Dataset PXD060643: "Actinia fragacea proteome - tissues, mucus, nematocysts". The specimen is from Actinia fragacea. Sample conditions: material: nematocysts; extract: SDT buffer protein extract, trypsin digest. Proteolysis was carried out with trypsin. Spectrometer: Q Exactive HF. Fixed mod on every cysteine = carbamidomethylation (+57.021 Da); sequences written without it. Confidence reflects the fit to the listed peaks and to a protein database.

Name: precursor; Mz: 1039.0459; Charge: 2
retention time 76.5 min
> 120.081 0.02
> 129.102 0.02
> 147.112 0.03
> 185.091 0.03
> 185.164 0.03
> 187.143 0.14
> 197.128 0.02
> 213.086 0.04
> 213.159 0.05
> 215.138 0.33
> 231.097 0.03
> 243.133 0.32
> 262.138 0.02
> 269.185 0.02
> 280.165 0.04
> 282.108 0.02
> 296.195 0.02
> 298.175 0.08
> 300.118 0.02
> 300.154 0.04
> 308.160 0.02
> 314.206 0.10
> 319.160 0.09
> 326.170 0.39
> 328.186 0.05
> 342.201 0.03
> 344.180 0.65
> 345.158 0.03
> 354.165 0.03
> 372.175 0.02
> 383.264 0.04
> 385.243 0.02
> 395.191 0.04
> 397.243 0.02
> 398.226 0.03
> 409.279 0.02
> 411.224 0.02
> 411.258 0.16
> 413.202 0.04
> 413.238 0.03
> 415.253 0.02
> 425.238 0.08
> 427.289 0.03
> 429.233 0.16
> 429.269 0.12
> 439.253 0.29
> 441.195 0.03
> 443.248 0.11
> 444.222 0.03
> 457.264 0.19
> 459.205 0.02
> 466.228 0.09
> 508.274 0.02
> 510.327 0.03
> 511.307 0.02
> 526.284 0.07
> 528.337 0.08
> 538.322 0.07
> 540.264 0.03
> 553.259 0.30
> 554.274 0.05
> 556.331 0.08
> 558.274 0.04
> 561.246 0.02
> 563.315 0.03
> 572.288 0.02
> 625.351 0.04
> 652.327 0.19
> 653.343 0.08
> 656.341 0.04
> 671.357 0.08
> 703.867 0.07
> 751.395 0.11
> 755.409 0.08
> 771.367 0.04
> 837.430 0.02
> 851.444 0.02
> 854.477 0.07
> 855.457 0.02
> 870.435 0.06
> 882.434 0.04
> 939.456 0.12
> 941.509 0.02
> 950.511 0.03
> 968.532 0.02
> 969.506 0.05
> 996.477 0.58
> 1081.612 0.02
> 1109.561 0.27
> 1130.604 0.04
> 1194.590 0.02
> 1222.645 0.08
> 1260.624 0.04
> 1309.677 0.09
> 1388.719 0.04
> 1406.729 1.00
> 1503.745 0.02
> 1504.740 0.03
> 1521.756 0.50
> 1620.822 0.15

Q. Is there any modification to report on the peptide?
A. No, nothing to report.

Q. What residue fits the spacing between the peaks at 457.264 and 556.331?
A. The two peaks differ by 99.067; this matches valine (V), residue mass 99.068.

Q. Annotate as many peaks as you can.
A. {"y1 +K": 147.112, "y2 +D": 262.138, "y3 +G": 319.160, "y4 +F": 466.228, "y5 +S": 553.259, "y6 +V": 652.327, "y7 +V": 751.395, "y8 +M": 882.434, "y9 +G": 939.456, "y10 +G": 996.477, "y11 +I": 1109.561, "y12 +L": 1222.645, "y13 +S": 1309.677, "y14 +P": 1406.729, "y14^2+": 703.867, "y15 +D": 1521.756, "y16 +V": 1620.822, "b2 +LE": 243.133, "b3 +T": 344.180, "b4 +L": 457.264, "b5 +V": 556.331, "b6 +D": 671.357, "b9 +PSL": 968.532, "b10 +I": 1081.612, "y1-18": 129.102, "y14-18": 1388.719, "y15-18": 1503.745, "y15-17": 1504.740, "b3-18": 326.170, "b4-18": 439.253, "b5-18": 538.322, "b6-18": 653.343, "b8-18": 837.430, "b9-18": 950.511, "a2": 215.138, "a4": 429.269, "a5": 528.337, "int PS": 185.091, "int LV-28": 185.164, "int DP": 213.086, "int LV": 213.159, "int ET": 231.097, "int PSL-18": 280.165, "int DPS-18": 282.108, "int TLV-18": 296.195, "int PSL": 298.175, "int DPS": 300.118, "int TLV": 314.206, "int LVD": 328.186, "int GGMV": 345.158, "int PSLI": 411.258, "int DPSL": 413.202, "int LVDP": 425.238, "int TLVD": 429.233, "int ETLV": 443.248, "Imm-F": 120.081}

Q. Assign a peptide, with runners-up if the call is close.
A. LETLVDPSLIGGMVVSFGDK (0.99)

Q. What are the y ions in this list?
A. y1, y2, y3, y4, y5, y6, y7, y8, y9, y10, y11, y12, y13, y14, y15 and y16.

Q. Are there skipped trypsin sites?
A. No site was missed.

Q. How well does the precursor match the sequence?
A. Theory gives m/z 1039.0479; the error is then -1.9 ppm.